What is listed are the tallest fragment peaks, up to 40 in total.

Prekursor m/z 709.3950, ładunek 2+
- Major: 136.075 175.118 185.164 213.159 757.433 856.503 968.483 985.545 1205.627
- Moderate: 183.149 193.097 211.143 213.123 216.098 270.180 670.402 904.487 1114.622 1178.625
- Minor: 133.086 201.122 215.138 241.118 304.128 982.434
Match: LVGYEVSPVLWR
Match confidence: secure, 99%
Backbone bonds with an ion: 7 of 11
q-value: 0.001
Observed mass: 1416.775 Da
Marked peaks:
1205.63	y10
185.16	a2
136.08	imm. Y
985.55	y8
856.50	y7
757.43	y6
175.12	y1
213.16	b2
670.40	y5
270.18	b3

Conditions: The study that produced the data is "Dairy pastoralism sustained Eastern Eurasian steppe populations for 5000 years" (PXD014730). The protease used was trypsin. Tandem mass spectra were obtained on Q Exactive.